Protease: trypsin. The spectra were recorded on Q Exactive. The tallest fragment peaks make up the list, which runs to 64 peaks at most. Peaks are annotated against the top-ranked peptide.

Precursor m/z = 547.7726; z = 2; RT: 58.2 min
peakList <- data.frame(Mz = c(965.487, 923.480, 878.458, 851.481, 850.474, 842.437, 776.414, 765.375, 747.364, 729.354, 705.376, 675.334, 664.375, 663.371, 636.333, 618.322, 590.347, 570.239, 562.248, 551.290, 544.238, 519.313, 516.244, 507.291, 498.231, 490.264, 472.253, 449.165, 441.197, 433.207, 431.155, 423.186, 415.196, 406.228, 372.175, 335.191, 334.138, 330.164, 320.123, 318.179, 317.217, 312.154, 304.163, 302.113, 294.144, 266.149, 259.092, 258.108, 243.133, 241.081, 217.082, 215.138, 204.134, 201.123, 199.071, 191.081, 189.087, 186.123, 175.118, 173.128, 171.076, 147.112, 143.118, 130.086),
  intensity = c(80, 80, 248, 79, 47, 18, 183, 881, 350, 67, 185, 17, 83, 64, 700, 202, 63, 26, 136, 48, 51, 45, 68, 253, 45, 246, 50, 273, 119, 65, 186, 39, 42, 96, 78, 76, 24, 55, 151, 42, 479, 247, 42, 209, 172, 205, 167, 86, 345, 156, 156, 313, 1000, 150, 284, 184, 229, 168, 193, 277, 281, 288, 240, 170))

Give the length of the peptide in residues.
The peptide has 9 residues.

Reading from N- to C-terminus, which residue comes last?
K, that is, lysine.

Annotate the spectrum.
| m/z | ion |
|---|---|
| 147.112 | y1 |
| 204.134 | y2 |
| 317.217 | y3 |
| 507.291 | y4 |
| 636.333 | y5 |
| 765.375 | y6 |
| 878.458 | y7 |
| 965.487 | y8 |
| 217.082 | b2 |
| 330.164 | b3 |
| 130.086 | y1-NH3 |
| 186.123 | y2-H2O |
| 490.264 | y4-NH3 |
| 618.322 | y5-H2O |
| 747.364 | y6-H2O |
| 199.071 | b2-H2O |
| 312.154 | b3-H2O |
| 441.197 | b4-H2O |
| 570.239 | b5-H2O |
| 189.087 | a2 |
| 173.128 | int SL-CO |
| 201.123 | int SL |
| 215.138 | int LE-CO |
| 241.081 | int EE-H2O |
| 243.133 | int LE |
| 259.092 | int EE |
| 302.113 | int EW[+3.9949]-H2O |
| 304.163 | int W[+3.9949]I |
| 320.123 | int EW[+3.9949] |
| 372.175 | int LEE |
| 415.196 | int EW[+3.9949]I-H2O |
| 431.155 | int EEW[+3.9949]-H2O |
| 433.207 | int EW[+3.9949]I |
| 449.165 | int EEW[+3.9949] |
| 562.248 | int LEEW[+3.9949] |

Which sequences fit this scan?
1. ESLEEW[+3.9949]IGK - 90%

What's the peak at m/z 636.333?
m/z 636.333 is labelled y5, which refers to the last 5 residues (EWIGK), charge 1+.

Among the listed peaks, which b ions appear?
b2 and b3.

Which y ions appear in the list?
y1, y2, y3, y4, y5, y6, y7 and y8.